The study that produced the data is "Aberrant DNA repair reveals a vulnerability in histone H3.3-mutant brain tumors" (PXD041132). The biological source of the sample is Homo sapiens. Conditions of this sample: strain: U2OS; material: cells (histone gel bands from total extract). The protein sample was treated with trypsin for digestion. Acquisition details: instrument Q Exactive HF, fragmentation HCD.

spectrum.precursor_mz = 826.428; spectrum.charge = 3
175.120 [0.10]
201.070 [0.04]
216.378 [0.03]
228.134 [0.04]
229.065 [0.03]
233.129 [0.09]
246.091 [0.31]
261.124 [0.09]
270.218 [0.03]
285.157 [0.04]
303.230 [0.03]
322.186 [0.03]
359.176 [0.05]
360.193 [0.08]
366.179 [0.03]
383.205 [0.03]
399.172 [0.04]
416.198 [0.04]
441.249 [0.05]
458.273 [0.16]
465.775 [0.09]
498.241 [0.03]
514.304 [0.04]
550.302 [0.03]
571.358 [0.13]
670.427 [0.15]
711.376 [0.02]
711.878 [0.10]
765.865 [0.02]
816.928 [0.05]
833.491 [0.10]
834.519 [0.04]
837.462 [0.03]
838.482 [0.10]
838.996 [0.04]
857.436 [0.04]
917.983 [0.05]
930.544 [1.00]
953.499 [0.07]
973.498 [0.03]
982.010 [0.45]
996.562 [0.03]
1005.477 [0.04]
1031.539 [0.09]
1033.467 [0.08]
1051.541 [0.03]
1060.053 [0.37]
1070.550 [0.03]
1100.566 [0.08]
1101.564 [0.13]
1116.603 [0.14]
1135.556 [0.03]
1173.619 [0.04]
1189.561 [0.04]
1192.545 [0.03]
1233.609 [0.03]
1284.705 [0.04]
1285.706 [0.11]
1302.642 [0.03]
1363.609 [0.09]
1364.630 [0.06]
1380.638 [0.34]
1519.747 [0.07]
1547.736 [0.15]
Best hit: MNLGVGAYRDDNGK[Propionyl]PYVLPSVR (confidence 0.90)
Modified residues: propionylation on K14
Formula: C109H173N31O33S
Share of listed intensity explained: 70%
Cleavages seen: 15 of 21
Observed mass: 2476.262 Da
Order not fixed by the main ion series: Y8-D11, N12-G13, P19-V21
Peak labels: y1 = 175.120, NL internal = 228.134, b2-NH3 = 229.065, PY-CO internal = 233.129, b2 = 246.091, PY internal = 261.124, NLG internal = 285.157, b3 = 359.176, PYV internal = 360.193, b4-NH3 = 399.172, b4 = 416.198, y4-NH3 = 441.249, y4 = 458.273, y8 2+ = 465.775, b5-NH3 = 498.241, y5 = 571.358, y6 = 670.427, y7 = 833.491, y15 2+ = 917.983, y8 = 930.544, y16 2+ = 953.499, y17-NH3 2+ = 973.498, y17 2+ = 982.010, y18 2+ = 1031.539, y19-NH3 2+ = 1051.541, y19 2+ = 1060.053, y20 2+ = 1116.603, y21 2+ = 1173.619, b11 = 1192.545, b13 = 1363.609, a14 = 1519.747, b14 = 1547.736